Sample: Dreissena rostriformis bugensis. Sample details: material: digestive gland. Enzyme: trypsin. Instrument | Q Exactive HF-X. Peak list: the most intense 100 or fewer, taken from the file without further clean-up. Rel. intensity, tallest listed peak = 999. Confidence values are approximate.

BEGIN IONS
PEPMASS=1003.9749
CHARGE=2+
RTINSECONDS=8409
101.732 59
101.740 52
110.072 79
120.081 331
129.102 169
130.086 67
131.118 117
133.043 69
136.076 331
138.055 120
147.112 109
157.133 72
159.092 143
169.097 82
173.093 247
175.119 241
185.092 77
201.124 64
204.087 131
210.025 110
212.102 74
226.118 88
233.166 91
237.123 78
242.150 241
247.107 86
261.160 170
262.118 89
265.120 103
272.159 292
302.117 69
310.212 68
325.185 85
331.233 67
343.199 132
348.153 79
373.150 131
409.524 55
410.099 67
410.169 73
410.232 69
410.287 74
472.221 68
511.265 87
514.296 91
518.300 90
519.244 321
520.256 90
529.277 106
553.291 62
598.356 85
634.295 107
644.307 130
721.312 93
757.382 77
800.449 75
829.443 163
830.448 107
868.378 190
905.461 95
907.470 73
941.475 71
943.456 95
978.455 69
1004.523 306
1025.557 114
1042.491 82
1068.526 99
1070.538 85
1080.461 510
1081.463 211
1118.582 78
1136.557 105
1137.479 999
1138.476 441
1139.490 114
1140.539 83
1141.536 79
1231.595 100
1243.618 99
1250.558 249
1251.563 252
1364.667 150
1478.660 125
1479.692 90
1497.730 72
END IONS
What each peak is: 175.119 = y1 +R; 519.244 = y5; 721.312 = y7 +SD; 868.378 = y8 +F; 1080.461 = y10 +PD; 1137.479 = y11 +G; 1250.558 = y12 +L; 1478.660 = y14 +DL; 173.093 = b2 +TA; 272.159 = b3 +V; 343.199 = b4 +A; 529.277 = b5 +W; 644.307 = b6 +D; 757.382 = b7 +L; 325.185 = b4-H2O; 511.265 = b5-H2O; 242.150 = internal AVA; 373.150 = internal AWD; 472.221 = internal VAWD; 120.081 = immonium F; 159.092 = immonium W; 1081.463 = y10 M+1; 1138.476 = y11 M+1; 1251.563 = y12 M+1
Sequences that fit:
* TAVAWDLLGPDFSDGSAER (very strong, 99%)
Chemical formula: C88H131N23O31
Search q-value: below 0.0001
Neutral mass: 2005.935 Da
Residues whose order the peaks leave open: T1-A2, P10-D11, S13-D14, G15-E18